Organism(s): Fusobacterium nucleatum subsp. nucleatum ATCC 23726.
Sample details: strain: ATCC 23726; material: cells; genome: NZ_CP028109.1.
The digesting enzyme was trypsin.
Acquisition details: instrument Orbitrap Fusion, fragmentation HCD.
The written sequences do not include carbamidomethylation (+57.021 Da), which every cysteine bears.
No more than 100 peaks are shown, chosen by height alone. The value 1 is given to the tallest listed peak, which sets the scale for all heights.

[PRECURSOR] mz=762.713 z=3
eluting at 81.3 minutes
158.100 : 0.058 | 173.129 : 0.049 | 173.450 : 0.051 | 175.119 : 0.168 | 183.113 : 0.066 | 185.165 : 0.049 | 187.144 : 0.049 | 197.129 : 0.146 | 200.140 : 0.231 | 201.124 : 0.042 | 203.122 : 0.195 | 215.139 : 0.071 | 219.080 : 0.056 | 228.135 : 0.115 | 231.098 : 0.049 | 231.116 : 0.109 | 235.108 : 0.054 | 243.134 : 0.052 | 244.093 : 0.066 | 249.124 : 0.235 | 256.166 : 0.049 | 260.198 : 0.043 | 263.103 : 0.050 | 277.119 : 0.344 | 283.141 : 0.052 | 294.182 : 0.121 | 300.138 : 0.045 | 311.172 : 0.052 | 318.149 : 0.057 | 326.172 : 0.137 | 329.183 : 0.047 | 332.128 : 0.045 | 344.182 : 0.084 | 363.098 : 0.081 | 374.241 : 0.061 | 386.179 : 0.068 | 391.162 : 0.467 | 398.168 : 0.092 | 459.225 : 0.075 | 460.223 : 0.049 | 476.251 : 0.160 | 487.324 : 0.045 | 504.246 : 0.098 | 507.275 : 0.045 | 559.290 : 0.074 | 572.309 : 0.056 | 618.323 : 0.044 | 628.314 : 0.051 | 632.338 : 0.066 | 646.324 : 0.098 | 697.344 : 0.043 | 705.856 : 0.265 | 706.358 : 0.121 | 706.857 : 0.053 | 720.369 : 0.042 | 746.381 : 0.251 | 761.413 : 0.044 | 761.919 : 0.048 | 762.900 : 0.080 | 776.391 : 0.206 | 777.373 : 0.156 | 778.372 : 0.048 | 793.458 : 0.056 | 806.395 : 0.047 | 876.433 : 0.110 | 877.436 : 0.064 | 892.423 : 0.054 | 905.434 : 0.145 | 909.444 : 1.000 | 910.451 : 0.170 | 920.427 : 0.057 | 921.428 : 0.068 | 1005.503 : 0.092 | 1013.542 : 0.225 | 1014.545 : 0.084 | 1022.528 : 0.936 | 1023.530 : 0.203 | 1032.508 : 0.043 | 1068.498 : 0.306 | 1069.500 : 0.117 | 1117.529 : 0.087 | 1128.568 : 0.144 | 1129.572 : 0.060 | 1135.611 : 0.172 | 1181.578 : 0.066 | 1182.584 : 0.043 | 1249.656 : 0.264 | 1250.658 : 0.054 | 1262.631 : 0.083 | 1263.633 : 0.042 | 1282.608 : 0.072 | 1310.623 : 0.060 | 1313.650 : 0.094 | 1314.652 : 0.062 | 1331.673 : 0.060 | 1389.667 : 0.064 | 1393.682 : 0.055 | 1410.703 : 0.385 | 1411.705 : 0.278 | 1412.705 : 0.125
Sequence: KAEMVSMVPGQDGYTRLEFK [0.99]
Modifications: none; Chemical formula: C100H160N26O31S2; Calculated monoisotopic mass: 2285.1184 Da; Backbone bonds with an ion: 10 of 19; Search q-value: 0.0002; Protein's organism: Fusobacterium nucleatum
Interpreted peaks: 294.182 y2, 793.458 y6, 1013.542 y8, 507.275 y8++, 1128.568 y9, 1313.650 y11, 1410.703 y12, 705.856 y12++, 200.140 b2, 329.183 b3, 559.290 b5, 646.324 b6, 876.433 b8, 1393.682 y12-NH3, 697.344 y12-NH3++, 746.381 y13-H2O++, 183.113 b2-NH3, 311.172 b3-H2O, 628.314 b6-H2O, 283.141 int PGQ, 300.138 int MVS-H2O, 318.149 int MVS, 332.128 int AEM, 398.168 int PGQD, 706.358 y12++ M+1, 706.857 y12++ M+2, 877.436 b8 M+1, 1014.545 y8 M+1, 1129.572 y9 M+1, 1314.652 y11 M+1, 1411.705 y12 M+1, 1412.705 y12 M+2
Likely also present: FENIIYNNTLER (2+), giving 175.119 y1, 277.119 b2, 391.162 b3, 504.246 b4, 632.338 y5, 909.444 y7, 1022.528 y8, 1135.611 y9, 1249.656 y10